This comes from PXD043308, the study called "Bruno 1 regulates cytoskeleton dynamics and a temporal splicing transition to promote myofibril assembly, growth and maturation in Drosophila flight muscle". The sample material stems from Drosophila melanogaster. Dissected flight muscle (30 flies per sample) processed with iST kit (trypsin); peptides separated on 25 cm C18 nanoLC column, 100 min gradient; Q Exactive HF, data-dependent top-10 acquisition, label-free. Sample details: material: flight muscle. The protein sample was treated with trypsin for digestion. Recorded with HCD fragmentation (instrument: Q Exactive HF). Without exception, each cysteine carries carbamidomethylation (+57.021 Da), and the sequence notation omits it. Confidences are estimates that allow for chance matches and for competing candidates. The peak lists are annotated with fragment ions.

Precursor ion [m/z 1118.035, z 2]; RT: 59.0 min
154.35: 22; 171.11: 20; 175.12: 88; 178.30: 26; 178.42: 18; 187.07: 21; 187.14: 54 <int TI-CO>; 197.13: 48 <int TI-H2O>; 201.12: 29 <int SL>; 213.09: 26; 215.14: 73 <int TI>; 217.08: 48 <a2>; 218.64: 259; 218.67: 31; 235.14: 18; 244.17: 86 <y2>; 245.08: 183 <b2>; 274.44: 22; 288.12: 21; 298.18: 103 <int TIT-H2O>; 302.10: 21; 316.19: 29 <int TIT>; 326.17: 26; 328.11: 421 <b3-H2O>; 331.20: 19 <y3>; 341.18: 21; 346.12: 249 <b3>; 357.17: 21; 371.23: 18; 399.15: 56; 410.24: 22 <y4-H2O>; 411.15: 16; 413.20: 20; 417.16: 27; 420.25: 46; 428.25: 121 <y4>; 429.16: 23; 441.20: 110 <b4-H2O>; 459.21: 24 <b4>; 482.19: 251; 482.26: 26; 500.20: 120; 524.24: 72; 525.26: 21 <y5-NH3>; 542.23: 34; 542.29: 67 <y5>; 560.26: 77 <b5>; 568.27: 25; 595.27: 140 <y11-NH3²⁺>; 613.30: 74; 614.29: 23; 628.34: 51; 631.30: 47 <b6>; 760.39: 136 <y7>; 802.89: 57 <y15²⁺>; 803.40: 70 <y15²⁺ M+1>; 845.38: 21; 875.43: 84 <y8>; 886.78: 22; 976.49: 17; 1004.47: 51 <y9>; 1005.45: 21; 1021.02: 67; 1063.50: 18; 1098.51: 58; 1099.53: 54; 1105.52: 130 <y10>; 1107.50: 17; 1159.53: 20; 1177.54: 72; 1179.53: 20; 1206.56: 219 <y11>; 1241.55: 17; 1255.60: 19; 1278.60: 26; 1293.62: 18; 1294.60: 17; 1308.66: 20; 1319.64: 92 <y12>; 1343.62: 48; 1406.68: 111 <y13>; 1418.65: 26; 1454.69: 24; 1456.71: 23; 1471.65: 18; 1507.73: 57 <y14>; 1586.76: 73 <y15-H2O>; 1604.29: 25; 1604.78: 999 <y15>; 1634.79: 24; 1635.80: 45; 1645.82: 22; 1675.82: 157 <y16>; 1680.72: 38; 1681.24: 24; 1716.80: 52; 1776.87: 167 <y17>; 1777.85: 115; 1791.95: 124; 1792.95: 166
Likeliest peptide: DETITAPTSLTTEDFANPSPK
Est. probability: 99%
Intensity explained: 61%
Protein match: NADH dehydrogenase [ubiquinone] 1 beta subcomplex subunit 11, mitochondrial (NP15.6, Q9V3L7)
Location: 36-56
Species: Drosophila melanogaster
Residues whose order the peaks leave open: D1-E2, F15-A16, P20-K21